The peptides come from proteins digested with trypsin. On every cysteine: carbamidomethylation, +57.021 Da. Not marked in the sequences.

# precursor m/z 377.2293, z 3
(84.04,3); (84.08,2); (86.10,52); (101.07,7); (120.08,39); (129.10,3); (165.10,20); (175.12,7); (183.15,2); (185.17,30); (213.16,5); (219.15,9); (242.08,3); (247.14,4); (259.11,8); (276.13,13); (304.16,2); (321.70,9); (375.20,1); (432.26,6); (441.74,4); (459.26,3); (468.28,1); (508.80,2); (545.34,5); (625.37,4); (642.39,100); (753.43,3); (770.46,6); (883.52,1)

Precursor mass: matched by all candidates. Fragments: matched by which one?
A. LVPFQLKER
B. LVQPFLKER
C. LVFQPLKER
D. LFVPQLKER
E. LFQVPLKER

It is C, LVFQPLKER. The number of matched b and y ions is 7 for A, 7 for B, 10 for C, 6 for D and 7 for E.

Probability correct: 0.99
Peak identities: 642.39 (y5) | 86.10 (immonium L/I) | 120.08 (immonium F) | 185.17 (a2) | 276.13 (internal-FQ) | 321.70 (y5++) | 219.15 (internal-VF-CO) | 101.07 (immonium Q) | 175.12 (y1) | 770.46 (y6) | 432.26 (y3) | 213.16 (b2) | 545.34 (y4) | 247.14 (internal-VF) | 625.37 (y5-NH3) | 459.26 (y7++) | 84.04 (immonium E-H2O) | 753.43 (y6-NH3) | 304.16 (y2) | 508.80 (y8++) | 84.08 (immonium K-NH3) | 375.20 (internal-VFQ) | 468.28 (internal-PLKE)